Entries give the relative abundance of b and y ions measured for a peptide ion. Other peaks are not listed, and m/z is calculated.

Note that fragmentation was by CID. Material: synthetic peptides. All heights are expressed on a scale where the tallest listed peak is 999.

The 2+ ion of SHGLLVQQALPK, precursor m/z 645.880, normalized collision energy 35
225.098 300 b2+
244.166 455 y2+
282.120 138 b3+
304.182 7 b6++
357.250 167 y3+
368.211 31 b7++
392.240 13 y7++
395.204 190 b4+
428.287 87 y4+
432.240 14 b8++
448.782 7 y8++
467.759 37 b9++
505.324 4 y9++
508.288 318 b5+
524.301 30 b10++
556.345 127 y5+
572.827 32 b11++
602.364 150 y11++
607.356 303 b6+
684.404 308 y6+
735.415 122 b7+
783.472 469 y7+
863.473 86 b8+
896.556 458 y8+
934.510 304 b9+
1009.640 146 y9+
1047.595 999 b10+
1066.662 956 y10+
1144.647 15 b11+

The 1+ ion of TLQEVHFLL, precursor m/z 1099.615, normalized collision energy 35
343.198 2 b3+
392.254 4 y3+
472.240 17 b4+
529.313 195 y4+
571.309 45 b5+
628.382 38 y5+
708.367 286 b6+
757.424 18 y6+
855.436 938 b7+
885.483 24 y7+
968.520 999 b8+
998.567 3 y8+

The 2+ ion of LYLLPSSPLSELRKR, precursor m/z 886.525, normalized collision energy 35
277.155 328 b2+
303.214 52 y2+
390.239 429 b3+
451.283 9 y7++
459.315 53 y3+
499.809 71 y8++
503.323 57 b4+
543.325 83 y9++
572.399 289 y4+
600.376 15 b5+
635.367 999 y11++
687.408 18 b6+
691.909 358 y12++
701.442 44 y5+
735.422 17 b13++
748.451 327 y13++
774.440 25 b7+
788.474 92 y6+
799.469 12 b14++
829.983 133 y14++
871.492 237 b8+
901.558 17 y7+
984.576 25 b9+
998.611 244 y8+
1071.609 2 b10+
1085.643 104 y9+
1172.675 91 y10+
1200.651 45 b11+
1269.727 972 y11+
1313.735 6 b12+
1382.811 80 y12+
1469.836 101 b13+
1495.896 21 y13+
1597.931 882 b14+
1658.959 1 y14+

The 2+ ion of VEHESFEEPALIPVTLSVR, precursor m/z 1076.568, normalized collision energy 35
361.219 15 y3+
366.177 15 b3+
474.303 14 y4+
495.220 48 b4+
499.324 1 y9++
542.733 2 b9++
575.351 40 y5+
578.251 2 b10++
582.252 39 b5+
583.369 10 y11++
634.793 1 b11++
674.420 9 y6+
691.335 1 b12++
712.411 14 y13++
729.320 78 b6+
771.472 999 y7+
789.396 2 b14++
829.462 4 y15++
858.363 179 b7+
884.556 217 y8+
893.983 5 y16++
896.462 6 b16++
962.512 155 y17++
987.405 649 b8+
989.512 9 b18++
997.640 65 y9+
1027.034 11 y18++
1068.678 22 y10+
1084.458 7 b9+
1155.495 57 b10+
1165.730 888 y11+
1268.579 204 b11+
1294.773 228 y12+
1381.663 675 b12+
1423.816 176 y13+
1478.716 6 b13+
1570.884 78 y14+
1577.785 29 b14+
1657.916 117 y15+
1678.832 8 b15+
1786.958 32 y16+
1791.916 17 b16+
1878.948 4 b17+
1924.017 2 y17+
1978.017 11 b18+

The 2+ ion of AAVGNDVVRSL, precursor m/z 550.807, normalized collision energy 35
219.134 118 y2+
242.150 82 b3+
287.190 5 y5++
299.171 44 b4+
375.235 623 y3+
401.725 15 y7++
413.214 62 b5+
430.235 29 y8++
441.743 197 b9++
474.303 413 y4+
479.769 999 y9++
485.259 559 b10++
515.288 124 y10++
528.241 649 b6+
573.372 195 y5+
627.310 98 b7+
688.399 143 y6+
726.378 262 b8+
802.442 162 y7+
859.463 541 y8+
882.479 333 b9+
958.532 74 y9+
969.511 80 b10+

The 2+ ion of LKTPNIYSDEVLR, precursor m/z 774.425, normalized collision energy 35
242.186 148 b2+
288.203 33 y2+
334.211 8 b6++
343.234 170 b3+
387.271 55 y3+
440.287 22 b4+
441.222 18 y7++
459.258 8 b8++
516.314 162 y4+
516.772 162 b9++
554.330 67 b5+
581.293 7 b10++
603.312 196 y10++
631.341 47 y5+
653.836 281 y11++
667.414 66 b6+
687.369 24 b12++
718.373 313 y6+
830.477 28 b7+
881.436 343 y7+
917.509 13 b8+
994.520 57 y8+
1032.536 162 b9+
1108.563 44 y9+
1161.579 21 b10+
1205.616 999 y10+
1260.647 18 b11+
1306.664 482 y11+
1373.731 20 b12+

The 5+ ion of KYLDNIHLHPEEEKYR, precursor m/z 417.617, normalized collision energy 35
156.097 1 y3+++
169.595 10 y2++
175.119 41 y1+
199.111 11 y4+++
203.128 1 b3++
233.642 20 y3++
242.126 4 y5+++
260.642 3 b4++
285.140 3 y6+++
292.166 7 b2+
295.492 2 b7+++
298.164 147 y4++
317.491 999 y7+++
317.663 999 b5++
333.187 6 b8+++
338.182 99 y2+
362.685 13 y5++
363.177 54 y8+++
378.873 86 b9+++
400.872 74 y9+++
427.206 16 y6++
442.735 16 b7++
446.558 397 y10+++
454.238 21 b11+++
466.277 15 y3+
475.733 280 y7++
484.253 46 y11+++
497.253 264 b12+++
499.277 15 b8++
520.277 38 b4+
522.267 66 y12+++
540.267 29 b13+++
544.262 23 y8++
560.609 422 y13+++
567.806 133 b9++
582.965 12 b14+++
595.320 10 y4+
598.304 136 y14+++
600.804 23 y9++
616.333 7 b10++
634.320 22 b5+
637.320 3 b15+++
652.659 1 y15+++
669.333 21 y10++
680.854 4 b11++
724.362 12 y5+
745.375 7 b12++
747.404 5 b6+
809.897 6 b13++
840.410 1 y13++
853.405 2 y6+
873.944 1 b14++
884.462 2 b7+
950.458 4 y7+
955.476 1 b15++
978.484 2 y15++
997.547 9 b8+
1087.517 1 y8+
1200.601 1 y9+

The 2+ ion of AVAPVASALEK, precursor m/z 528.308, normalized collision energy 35
171.113 192 b2+
242.150 175 b3+
274.158 1 y5++
276.155 22 y2+
339.203 15 b4+
359.211 9 y7++
389.239 97 y3+
407.737 795 y8++
438.271 118 b5+
443.256 999 y9++
460.277 26 y4+
492.790 19 y10++
509.308 63 b6+
547.309 56 y5+
596.340 13 b7+
618.346 103 y6+
667.377 20 b8+
717.414 31 y7+
780.461 29 b9+
814.467 695 y8+
885.504 292 y9+
909.504 23 b10+
984.572 1 y10+

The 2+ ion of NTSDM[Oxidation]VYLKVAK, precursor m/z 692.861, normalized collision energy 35
216.098 91 b2+
218.150 129 y2+
303.130 45 b3+
317.218 221 y3+
361.234 14 y6++
418.157 287 b4+
445.313 273 y4+
484.286 117 y8++
534.755 59 b9++
541.799 112 y9++
558.397 182 y5+
565.192 63 b5+
584.289 55 b10++
585.315 999 y10++
619.808 152 b11++
664.261 419 b6+
721.461 380 y6+
820.529 215 y7+
827.324 67 b7+
940.408 99 b8+
967.565 376 y8+
1068.503 68 b9+
1082.591 310 y9+
1167.571 247 b10+
1169.623 491 y10+
1238.609 278 b11+
1270.671 5 y11+

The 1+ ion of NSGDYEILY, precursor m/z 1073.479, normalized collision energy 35
374.131 27 b4+
408.249 14 y3+
537.194 61 b5+
537.292 61 y4+
666.237 200 b6+
700.355 23 y5+
779.321 714 b7+
815.382 1 y6+
872.404 10 y7+
892.405 999 b8+
959.436 15 y8+